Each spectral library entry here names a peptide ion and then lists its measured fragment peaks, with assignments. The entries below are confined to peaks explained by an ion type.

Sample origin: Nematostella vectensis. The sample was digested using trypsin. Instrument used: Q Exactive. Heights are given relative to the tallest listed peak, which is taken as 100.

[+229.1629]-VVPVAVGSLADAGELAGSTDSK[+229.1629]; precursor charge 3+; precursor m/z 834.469
x=185.128 | int=6 | assignment=int. LA
x=187.071 | int=16 | assignment=int. AD
x=230.169 | int=45 | assignment=tag ion
x=258.107 | int=11 | assignment=int. ADA
x=300.154 | int=16 | assignment=int. LAD
x=329.237 | int=17 | assignment=b1
x=376.274 | int=23 | assignment=y1
x=428.306 | int=52 | assignment=b2
x=463.306 | int=73 | assignment=y2
x=578.332 | int=21 | assignment=y3
x=624.425 | int=33 | assignment=b4
x=679.380 | int=20 | assignment=y4
x=695.462 | int=100 | assignment=b5
x=766.411 | int=24 | assignment=y5
x=794.531 | int=87 | assignment=b6
x=805.421 | int=9 | assignment=y6-H2O
x=823.432 | int=81 | assignment=y6
x=851.552 | int=54 | assignment=b7
x=876.457 | int=6 | assignment=y7-H2O
x=894.470 | int=46 | assignment=y7
x=910.589 | int=7 | assignment=a8
x=920.573 | int=65 | assignment=b8-H2O
x=938.583 | int=45 | assignment=b8
x=1007.552 | int=14 | assignment=y8
x=1033.657 | int=40 | assignment=b9-H2O
x=1051.667 | int=14 | assignment=b9
x=1122.705 | int=19 | assignment=b10
x=1193.617 | int=10 | assignment=y10
x=1237.731 | int=9 | assignment=b11
x=1308.768 | int=6 | assignment=b12
P(correct): 99%

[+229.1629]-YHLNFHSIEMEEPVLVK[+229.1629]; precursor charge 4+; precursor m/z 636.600
x=102.055 | int=28 | assignment=immonium E
x=104.053 | int=8 | assignment=immonium M
x=110.071 | int=22 | assignment=immonium H
x=169.133 | int=48 | assignment=int. PV-CO
x=197.128 | int=28 | assignment=int. PV
x=227.102 | int=13 | assignment=int. EP
x=230.169 | int=19 | assignment=tag ion
x=241.081 | int=6 | assignment=int. EE-H2O
x=259.091 | int=7 | assignment=int. EE
x=261.089 | int=6 | assignment=int. EM
x=310.211 | int=7 | assignment=int. PVL
x=376.274 | int=100 | assignment=y1
x=393.232 | int=6 | assignment=b1
x=475.342 | int=96 | assignment=y2
x=588.426 | int=89 | assignment=y3
x=643.373 | int=6 | assignment=b3
x=687.493 | int=14 | assignment=y4
x=757.416 | int=18 | assignment=b4
x=784.546 | int=16 | assignment=y5
x=876.489 | int=7 | assignment=a5
x=904.484 | int=22 | assignment=b5
x=1013.548 | int=23 | assignment=a6
x=1041.543 | int=32 | assignment=b6
x=1100.580 | int=8 | assignment=a7
x=1110.565 | int=42 | assignment=b7-H2O
x=1128.574 | int=48 | assignment=b7
x=1213.662 | int=10 | assignment=a8
x=1223.648 | int=25 | assignment=b8-H2O
x=1241.658 | int=14 | assignment=b8
x=1342.704 | int=8 | assignment=a9
x=1352.687 | int=8 | assignment=b9-H2O
x=1370.700 | int=98 | assignment=b9
x=1501.739 | int=25 | assignment=b10
x=1630.781 | int=34 | assignment=b11
x=1741.812 | int=6 | assignment=b12-H2O
x=1759.823 | int=29 | assignment=b12
P(correct): 99%